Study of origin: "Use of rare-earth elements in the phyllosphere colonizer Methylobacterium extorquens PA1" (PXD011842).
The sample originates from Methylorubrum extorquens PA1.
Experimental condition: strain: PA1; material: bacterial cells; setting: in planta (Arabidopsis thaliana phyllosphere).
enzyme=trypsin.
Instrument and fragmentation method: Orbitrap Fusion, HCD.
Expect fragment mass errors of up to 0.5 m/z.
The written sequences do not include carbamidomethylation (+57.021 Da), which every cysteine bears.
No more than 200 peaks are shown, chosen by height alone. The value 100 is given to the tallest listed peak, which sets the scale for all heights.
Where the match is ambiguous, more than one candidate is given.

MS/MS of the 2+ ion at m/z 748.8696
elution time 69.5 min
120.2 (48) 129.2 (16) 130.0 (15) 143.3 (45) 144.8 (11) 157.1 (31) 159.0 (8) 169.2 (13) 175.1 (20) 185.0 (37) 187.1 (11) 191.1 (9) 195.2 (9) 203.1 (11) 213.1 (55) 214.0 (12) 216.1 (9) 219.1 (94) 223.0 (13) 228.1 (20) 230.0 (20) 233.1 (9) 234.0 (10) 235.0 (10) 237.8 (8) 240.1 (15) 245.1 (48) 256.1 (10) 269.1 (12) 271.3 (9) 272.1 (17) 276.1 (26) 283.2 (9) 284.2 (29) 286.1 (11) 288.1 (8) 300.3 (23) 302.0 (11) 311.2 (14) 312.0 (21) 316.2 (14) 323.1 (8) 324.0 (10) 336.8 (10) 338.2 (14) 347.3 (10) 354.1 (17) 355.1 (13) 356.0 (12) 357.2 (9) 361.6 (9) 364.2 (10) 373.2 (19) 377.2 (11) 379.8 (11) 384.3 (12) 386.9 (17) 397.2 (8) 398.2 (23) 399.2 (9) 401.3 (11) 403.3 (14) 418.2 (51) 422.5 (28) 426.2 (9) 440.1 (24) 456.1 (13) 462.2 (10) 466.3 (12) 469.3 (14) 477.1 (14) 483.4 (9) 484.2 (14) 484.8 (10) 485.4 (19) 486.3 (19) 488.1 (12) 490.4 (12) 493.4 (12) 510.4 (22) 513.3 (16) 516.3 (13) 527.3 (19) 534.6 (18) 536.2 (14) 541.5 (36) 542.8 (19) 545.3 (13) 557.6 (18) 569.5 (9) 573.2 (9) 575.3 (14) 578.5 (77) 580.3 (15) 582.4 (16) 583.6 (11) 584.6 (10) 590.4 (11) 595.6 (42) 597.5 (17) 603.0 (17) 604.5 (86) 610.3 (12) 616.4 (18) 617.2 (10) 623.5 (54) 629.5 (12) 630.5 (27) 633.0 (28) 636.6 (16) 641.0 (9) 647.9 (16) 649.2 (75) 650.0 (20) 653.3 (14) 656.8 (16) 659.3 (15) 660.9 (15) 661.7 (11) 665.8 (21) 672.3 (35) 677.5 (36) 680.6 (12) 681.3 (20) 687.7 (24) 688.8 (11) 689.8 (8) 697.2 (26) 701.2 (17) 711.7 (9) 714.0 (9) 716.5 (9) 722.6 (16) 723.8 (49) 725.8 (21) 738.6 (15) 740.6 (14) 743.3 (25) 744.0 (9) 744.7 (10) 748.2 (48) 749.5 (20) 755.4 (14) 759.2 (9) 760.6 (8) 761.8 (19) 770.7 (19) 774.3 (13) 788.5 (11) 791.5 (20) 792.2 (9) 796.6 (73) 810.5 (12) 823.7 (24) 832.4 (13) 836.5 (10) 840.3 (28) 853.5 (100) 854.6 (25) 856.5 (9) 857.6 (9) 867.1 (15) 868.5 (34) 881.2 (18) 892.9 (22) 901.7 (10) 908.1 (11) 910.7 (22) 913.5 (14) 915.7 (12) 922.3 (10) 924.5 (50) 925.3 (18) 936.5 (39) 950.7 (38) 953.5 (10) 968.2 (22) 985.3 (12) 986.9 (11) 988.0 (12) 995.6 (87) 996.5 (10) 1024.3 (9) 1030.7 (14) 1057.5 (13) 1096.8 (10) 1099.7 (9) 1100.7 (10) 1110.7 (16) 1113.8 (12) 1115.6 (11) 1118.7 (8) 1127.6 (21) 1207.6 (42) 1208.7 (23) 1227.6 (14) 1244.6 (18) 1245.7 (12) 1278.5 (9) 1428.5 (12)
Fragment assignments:
m/z 853.5: y8
m/z 219.1: b2
m/z 995.6: y10
m/z 604.5: y12++
m/z 578.5: y5
m/z 649.2: y6
m/z 796.6: y7
m/z 924.5: y9
m/z 1207.6: y12
m/z 157.1: y1-H2O
m/z 854.6: y8 isotope
m/z 1208.7: y12 isotope
m/z 175.1: y1
m/z 1110.7: y11
m/z 545.3: a6
m/z 996.5: y10 isotope
m/z 191.1: a2
m/z 573.2: b6
Assignment: FAAPDAAGFAGFAQR
Confidence: 0.99
Also possible: n/a
Neutral mass: 1495.725 Da
Residues the ladder does not order: F1-A2, G11-Q14